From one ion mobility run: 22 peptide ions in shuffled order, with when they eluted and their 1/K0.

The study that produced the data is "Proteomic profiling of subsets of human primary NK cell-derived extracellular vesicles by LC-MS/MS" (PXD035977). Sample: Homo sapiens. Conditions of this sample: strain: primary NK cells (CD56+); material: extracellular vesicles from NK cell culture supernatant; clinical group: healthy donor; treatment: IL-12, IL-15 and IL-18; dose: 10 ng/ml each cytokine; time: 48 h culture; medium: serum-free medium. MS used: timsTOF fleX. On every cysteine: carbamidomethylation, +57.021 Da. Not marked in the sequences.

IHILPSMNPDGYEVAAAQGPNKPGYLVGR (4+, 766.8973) RT 33.9 min; 1/K0 = 1.008
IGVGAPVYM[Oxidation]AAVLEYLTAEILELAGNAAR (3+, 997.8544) RT 65.4 min; 1/K0 = 1.236
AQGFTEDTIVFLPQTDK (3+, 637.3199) RT 40.7 min; 1/K0 = 0.871
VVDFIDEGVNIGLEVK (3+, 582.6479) RT 48.5 min; 1/K0 = 0.859
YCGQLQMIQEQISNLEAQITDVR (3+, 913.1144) RT 60.2 min; 1/K0 = 1.071
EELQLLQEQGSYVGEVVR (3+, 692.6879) RT 39.7 min; 1/K0 = 0.949
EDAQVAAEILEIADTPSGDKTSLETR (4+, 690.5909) RT 43.0 min; 1/K0 = 0.941
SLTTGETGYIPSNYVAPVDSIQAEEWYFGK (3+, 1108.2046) RT 53.0 min; 1/K0 = 1.105
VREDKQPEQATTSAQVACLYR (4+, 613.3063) RT 16.5 min; 1/K0 = 0.892
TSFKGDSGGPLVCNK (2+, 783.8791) RT 11.8 min; 1/K0 = 1.029
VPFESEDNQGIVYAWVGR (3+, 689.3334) RT 43.0 min; 1/K0 = 0.941
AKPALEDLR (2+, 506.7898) RT 11.7 min; 1/K0 = 0.867
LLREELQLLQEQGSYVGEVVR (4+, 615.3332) RT 46.0 min; 1/K0 = 0.904
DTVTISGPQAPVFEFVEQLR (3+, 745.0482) RT 58.5 min; 1/K0 = 0.916
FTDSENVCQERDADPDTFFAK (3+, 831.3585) RT 26.8 min; 1/K0 = 0.927
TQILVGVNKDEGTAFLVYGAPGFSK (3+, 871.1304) RT 42.6 min; 1/K0 = 1.127
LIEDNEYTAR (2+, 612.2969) RT 13.2 min; 1/K0 = 0.899
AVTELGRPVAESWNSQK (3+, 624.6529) RT 20.4 min; 1/K0 = 0.908
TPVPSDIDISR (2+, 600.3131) RT 22.2 min; 1/K0 = 0.871
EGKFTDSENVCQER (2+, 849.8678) RT 10.0 min; 1/K0 = 1.015
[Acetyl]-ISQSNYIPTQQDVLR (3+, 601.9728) RT 29.0 min; 1/K0 = 0.866
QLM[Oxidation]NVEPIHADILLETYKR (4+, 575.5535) RT 32.2 min; 1/K0 = 0.869